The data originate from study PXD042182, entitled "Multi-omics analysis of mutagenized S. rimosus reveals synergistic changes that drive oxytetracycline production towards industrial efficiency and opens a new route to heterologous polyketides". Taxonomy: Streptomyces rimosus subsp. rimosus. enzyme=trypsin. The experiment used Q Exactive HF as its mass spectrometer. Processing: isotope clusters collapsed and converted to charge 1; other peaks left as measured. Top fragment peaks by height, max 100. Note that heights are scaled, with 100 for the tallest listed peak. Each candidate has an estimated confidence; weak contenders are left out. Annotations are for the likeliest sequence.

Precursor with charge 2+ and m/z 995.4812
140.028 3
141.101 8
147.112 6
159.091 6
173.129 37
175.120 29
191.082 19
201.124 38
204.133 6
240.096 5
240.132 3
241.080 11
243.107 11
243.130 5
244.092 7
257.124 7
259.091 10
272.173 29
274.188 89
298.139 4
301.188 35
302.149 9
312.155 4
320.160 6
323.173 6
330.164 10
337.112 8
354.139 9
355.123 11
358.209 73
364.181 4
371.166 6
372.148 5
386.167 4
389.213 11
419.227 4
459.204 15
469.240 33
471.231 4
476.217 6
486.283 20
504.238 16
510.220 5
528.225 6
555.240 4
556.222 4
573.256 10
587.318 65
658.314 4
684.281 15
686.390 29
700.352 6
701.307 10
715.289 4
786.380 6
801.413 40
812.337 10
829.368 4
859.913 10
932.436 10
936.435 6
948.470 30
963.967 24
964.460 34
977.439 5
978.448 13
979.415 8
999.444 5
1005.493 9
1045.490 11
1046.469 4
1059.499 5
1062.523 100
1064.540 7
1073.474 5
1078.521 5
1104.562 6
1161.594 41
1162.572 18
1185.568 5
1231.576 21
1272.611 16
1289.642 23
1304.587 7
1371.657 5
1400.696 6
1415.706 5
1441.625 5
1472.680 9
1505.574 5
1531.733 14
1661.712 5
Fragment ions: nothing assigned
Sequence: unidentified
Precursor neutral mass: 1988.948 Da